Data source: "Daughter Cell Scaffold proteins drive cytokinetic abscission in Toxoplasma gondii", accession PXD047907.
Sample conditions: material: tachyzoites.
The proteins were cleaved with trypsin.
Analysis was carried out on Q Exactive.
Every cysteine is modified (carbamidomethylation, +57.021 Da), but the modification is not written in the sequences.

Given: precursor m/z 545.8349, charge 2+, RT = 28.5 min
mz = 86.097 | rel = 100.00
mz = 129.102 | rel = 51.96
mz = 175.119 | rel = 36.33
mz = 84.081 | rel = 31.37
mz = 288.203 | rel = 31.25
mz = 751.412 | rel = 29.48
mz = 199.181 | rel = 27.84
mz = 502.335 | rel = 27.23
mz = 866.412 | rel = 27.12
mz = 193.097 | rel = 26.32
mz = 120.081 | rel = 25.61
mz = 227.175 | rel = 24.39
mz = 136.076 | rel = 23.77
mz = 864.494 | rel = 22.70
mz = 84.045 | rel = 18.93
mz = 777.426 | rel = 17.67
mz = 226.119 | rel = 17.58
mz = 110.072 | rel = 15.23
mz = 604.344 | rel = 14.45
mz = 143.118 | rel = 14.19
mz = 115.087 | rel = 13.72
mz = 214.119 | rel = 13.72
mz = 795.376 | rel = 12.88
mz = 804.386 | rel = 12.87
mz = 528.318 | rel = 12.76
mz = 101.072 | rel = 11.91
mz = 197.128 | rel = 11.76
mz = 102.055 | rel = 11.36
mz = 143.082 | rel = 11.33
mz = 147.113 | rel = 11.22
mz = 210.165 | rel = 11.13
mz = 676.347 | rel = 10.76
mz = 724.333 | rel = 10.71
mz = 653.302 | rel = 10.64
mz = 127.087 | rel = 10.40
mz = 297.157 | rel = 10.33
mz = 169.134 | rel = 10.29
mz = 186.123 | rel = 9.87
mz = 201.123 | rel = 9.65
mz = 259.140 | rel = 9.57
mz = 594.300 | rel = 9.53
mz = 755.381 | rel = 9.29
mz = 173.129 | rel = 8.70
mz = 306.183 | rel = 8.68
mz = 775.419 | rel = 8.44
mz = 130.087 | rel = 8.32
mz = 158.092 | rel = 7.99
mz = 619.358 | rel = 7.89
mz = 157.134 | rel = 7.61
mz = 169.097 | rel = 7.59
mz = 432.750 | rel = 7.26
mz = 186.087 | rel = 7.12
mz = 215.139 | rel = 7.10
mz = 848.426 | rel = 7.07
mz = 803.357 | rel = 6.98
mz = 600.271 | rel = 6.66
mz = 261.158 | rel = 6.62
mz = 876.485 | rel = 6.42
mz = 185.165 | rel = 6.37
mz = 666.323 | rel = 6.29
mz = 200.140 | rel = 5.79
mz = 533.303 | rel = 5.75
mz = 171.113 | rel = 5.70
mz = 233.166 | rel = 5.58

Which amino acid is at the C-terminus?
Residue: arginine (R).

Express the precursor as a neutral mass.
1089.655 Da, the result of (m/z minus 1.00728) times 2.

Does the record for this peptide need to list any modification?
No modification to report.

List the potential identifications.
1. ILIFAETKR | confident

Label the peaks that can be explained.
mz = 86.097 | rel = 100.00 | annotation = Imm-L/I
mz = 129.102 | rel = 51.96 | annotation = ?
mz = 175.119 | rel = 36.33 | annotation = y1+
mz = 84.081 | rel = 31.37 | annotation = Imm-K-NH3
mz = 288.203 | rel = 31.25 | annotation = ?
mz = 751.412 | rel = 29.48 | annotation = y6+
mz = 199.181 | rel = 27.84 | annotation = a2+
mz = 502.335 | rel = 27.23 | annotation = ?
mz = 866.412 | rel = 27.12 | annotation = ?
mz = 193.097 | rel = 26.32 | annotation = ?
mz = 120.081 | rel = 25.61 | annotation = Imm-F
mz = 227.175 | rel = 24.39 | annotation = b2+
mz = 136.076 | rel = 23.77 | annotation = ?
mz = 864.494 | rel = 22.70 | annotation = y7+
mz = 84.045 | rel = 18.93 | annotation = Imm-E-H2O
mz = 777.426 | rel = 17.67 | annotation = ?
mz = 226.119 | rel = 17.58 | annotation = ?
mz = 110.072 | rel = 15.23 | annotation = ?
mz = 604.344 | rel = 14.45 | annotation = y5+
mz = 143.118 | rel = 14.19 | annotation = ?
mz = 115.087 | rel = 13.72 | annotation = ?
mz = 214.119 | rel = 13.72 | annotation = ?
mz = 795.376 | rel = 12.88 | annotation = ?
mz = 804.386 | rel = 12.87 | annotation = ?
mz = 528.318 | rel = 12.76 | annotation = ?
mz = 101.072 | rel = 11.91 | annotation = ?
mz = 197.128 | rel = 11.76 | annotation = ?
mz = 102.055 | rel = 11.36 | annotation = Imm-E
mz = 143.082 | rel = 11.33 | annotation = ?
mz = 147.113 | rel = 11.22 | annotation = ?
mz = 210.165 | rel = 11.13 | annotation = ?
mz = 676.347 | rel = 10.76 | annotation = ?
mz = 724.333 | rel = 10.71 | annotation = ?
mz = 653.302 | rel = 10.64 | annotation = ?
mz = 127.087 | rel = 10.40 | annotation = ?
mz = 297.157 | rel = 10.33 | annotation = ?
mz = 169.134 | rel = 10.29 | annotation = ?
mz = 186.123 | rel = 9.87 | annotation = ?
mz = 201.123 | rel = 9.65 | annotation = ?
mz = 259.140 | rel = 9.57 | annotation = ?
mz = 594.300 | rel = 9.53 | annotation = ?
mz = 755.381 | rel = 9.29 | annotation = ?
mz = 173.129 | rel = 8.70 | annotation = ?
mz = 306.183 | rel = 8.68 | annotation = ?
mz = 775.419 | rel = 8.44 | annotation = ?
mz = 130.087 | rel = 8.32 | annotation = ?
mz = 158.092 | rel = 7.99 | annotation = y1-NH3+
mz = 619.358 | rel = 7.89 | annotation = ?
mz = 157.134 | rel = 7.61 | annotation = ?
mz = 169.097 | rel = 7.59 | annotation = ?
mz = 432.750 | rel = 7.26 | annotation = y7++
mz = 186.087 | rel = 7.12 | annotation = ?
mz = 215.139 | rel = 7.10 | annotation = ?
mz = 848.426 | rel = 7.07 | annotation = ?
mz = 803.357 | rel = 6.98 | annotation = ?
mz = 600.271 | rel = 6.66 | annotation = ?
mz = 261.158 | rel = 6.62 | annotation = ?
mz = 876.485 | rel = 6.42 | annotation = ?
mz = 185.165 | rel = 6.37 | annotation = ?
mz = 666.323 | rel = 6.29 | annotation = ?
mz = 200.140 | rel = 5.79 | annotation = ?
mz = 533.303 | rel = 5.75 | annotation = y4+
mz = 171.113 | rel = 5.70 | annotation = ?
mz = 233.166 | rel = 5.58 | annotation = ?

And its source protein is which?
RNA helicase (TGGT1_236650, A0A125YWJ5), residues 378 to 386.